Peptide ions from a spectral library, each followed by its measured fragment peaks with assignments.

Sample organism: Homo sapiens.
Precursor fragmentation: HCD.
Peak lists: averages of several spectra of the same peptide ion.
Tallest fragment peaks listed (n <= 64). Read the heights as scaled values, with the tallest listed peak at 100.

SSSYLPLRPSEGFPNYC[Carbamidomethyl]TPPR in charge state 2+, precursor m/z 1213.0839
136.075	14	immonium Y
175.118	16	y1
183.148	4	?
212.102	6	internal PN
212.138	13	?
244.092	15	b3-H2O
255.144	16	y2-NH3
262.103	5	b3
309.191	12	?
325.224	6	?
350.218	32	?
352.197	66	y3-NH3
367.246	8	internal PLR
369.224	42	y3
379.160	13	?
397.171	10	a4
407.155	24	b4-H2O
425.164	11	b4
470.271	13	y4
510.256	6	a5
520.239	4	b5-H2O
538.252	4	b5
630.300	4	y5
793.364	7	y6
830.882	3	y14-NH3^2
839.896	3	?
890.392	4	y7-NH3
904.487	32	b8
935.955	14	y16-NH3^2
944.461	14	y16^2
944.964	18	y16^2 13C
1001.006	9	y17^2
1004.462	26	y8
1126.554	6	?
1151.535	4	y9
1167.577	22	?
1176.573	6	?
1183.067	5	?
1189.077	6	?
1189.597	12	?
1190.636	4	?
1191.070	82	?
1195.570	6	?
1198.078	32	?
1204.080	52	parent-H2O^2
1208.555	50	y10
1217.617	35	b11
1274.622	3	b12
1393.711	17	a13
1421.699	33	b13
1477.661	6	?
1504.669	4	y13-NH3
1521.674	100	y13
1632.799	6	b15
1660.752	11	y14-NH3
1773.818	3	y15-NH3
1828.894	4	?
1870.885	44	y16-NH3
1927.875	7	?
2028.942	25	a18
2029.906	16	?
2056.937	20	b18
How sure: confident

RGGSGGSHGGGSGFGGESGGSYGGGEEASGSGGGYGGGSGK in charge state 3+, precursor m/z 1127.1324
291.166	18	y3
348.187	22	y4
405.209	33	y5
462.231	82	y6
497.214	14	b13-H2O^2
506.219	23	b13^2
559.257	32	b7
565.758	30	?
579.755	18	b14^2
608.264	17	b15^2
625.292	20	y7
636.775	22	b16^2
668.322	23	a8
682.313	30	y8
687.299	12	?
696.317	92	b8
701.297	56	b17^2
735.807	12	y18^2
739.334	35	y9
744.810	21	b18^2
753.336	32	b9
773.322	12	b19^2
796.356	62	y10
801.833	27	b20^2
810.355	22	b10
836.345	38	b21-H2O^2
836.847	43	b21-NH3^2
845.350	41	b21^2
867.374	16	b11
883.388	32	y11
912.881	20	?
917.878	20	y22^2
926.880	21	b22^2
940.412	76	y12
954.411	15	b12
955.396	34	b23^2
983.901	11	b24^2
984.399	21	b24^2 13C
1011.431	17	b13
1012.419	20	b25^2
1027.445	100	y13
1063.442	12	?
1076.933	26	b26^2
1098.481	68	y14
1100.468	10	?
1115.455	24	?
1121.124	21	parent-H2O^3
1121.455	55	parent-NH3^3
1128.774	10	?
1130.505	15	a14
1141.457	45	b27^2
1158.499	37	b14
1176.971	22	b28^2
1215.515	18	b15
1227.520	46	y15
1356.558	12	y16
1401.580	35	b17
1413.579	22	y17
1470.606	40	y18
1488.598	15	b18
1527.631	66	y19
1529.616	21	?
1690.682	29	y20
1979.784	13	?
How sure: confident

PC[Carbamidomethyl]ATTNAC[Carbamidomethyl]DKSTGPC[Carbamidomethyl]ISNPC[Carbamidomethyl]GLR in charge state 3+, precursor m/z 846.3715
110.071	10	?
112.088	9	immonium R-NH3
115.086	29	?
116.016	10	?
129.102	59	?
130.085	10	?
133.042	68	immonium C(cam)
136.075	13	?
157.098	8	?
167.080	20	?
171.112	26	internal GL
175.106	8	internal TT-CO
175.117	41	y1
178.064	20	?
179.047	22	?
185.092	8	internal TT-H2O
203.101	6	internal TT
210.023	9	?
226.116	6	?
230.095	66	a2
230.105	19	?
232.073	16	internal C[Carbamidomethyl]A
238.118	23	?
244.128	6	internal DK
258.090	100	b2
258.104	28	?
276.062	7	internal C[Carbamidomethyl]D
300.115	10	?
315.111	15	internal GPC[Carbamidomethyl]
321.068	8	?
325.151	8	?
329.127	43	b3
333.125	9	internal C[Carbamidomethyl]AT
345.219	12	?
386.146	9	?
404.161	7	internal C[Carbamidomethyl]DK
412.161	9	b4-H2O
416.153	5	internal TGPC[Carbamidomethyl]
430.166	10	?
505.268	11	?
585.282	16	y5-NH3
588.275	9	?
602.307	78	y5
645.265	11	b6
716.351	21	y6
803.382	82	y7
819.400	16	?
916.466	37	y8
931.885	9	?
1003.940	5	y18^2
1054.969	12	?
1076.499	23	y9
1077.489	16	y9 13C
1104.991	8	y20^2
1105.490	13	y20^2 13C
1140.513	12	y21^2
1141.009	28	y21^2 13C
1173.548	61	y10
1220.527	10	y22^2
1230.572	86	y11
1331.618	54	y12
1418.649	59	y13
1547.765	5	?
1662.769	6	?
How sure: confident

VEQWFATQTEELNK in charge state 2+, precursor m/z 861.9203
101.071	50	immonium Q
102.055	15	immonium E
110.071	12	?
120.080	29	immonium F
129.066	8	?
129.102	79	y1-H2O
130.086	14	y1-NH3
133.042	46	?
136.075	18	?
147.112	28	y1
159.092	21	immonium W
173.128	14	?
174.160	34	?
175.119	33	?
178.063	7	?
179.047	20	?
183.112	17	?
183.151	5	?
185.091	13	?
201.123	48	a2
212.102	15	internal TQ-H2O
226.118	16	?
228.134	8	internal LN
229.118	51	b2
230.112	17	internal TQ
231.098	7	internal TE
240.098	18	internal EQ-H2O
241.082	8	internal EE-H2O
244.128	18	y2-NH3
258.092	7	?
258.108	26	internal EQ
259.091	14	internal EE
261.155	52	y2
270.124	10	?
275.081	14	?
287.150	16	internal QW-CO
298.118	9	?
315.146	17	internal QW
339.166	5	b3-H2O
357.177	78	b3
360.140	10	internal TEE
374.240	36	y3
426.177	10	?
445.187	13	?
471.171	23	?
488.198	18	internal QTEE
503.283	39	y4
543.258	17	b4
632.325	25	y5
660.289	11	?
716.335	7	?
733.373	39	y6
738.859	17	y12-H2O^2
826.393	11	?
843.421	54	y7-H2O
844.412	100	?
962.478	57	y8
1033.516	88	y9
1163.562	12	y10-NH3
1180.583	84	y10
1366.662	33	y11
How sure: confident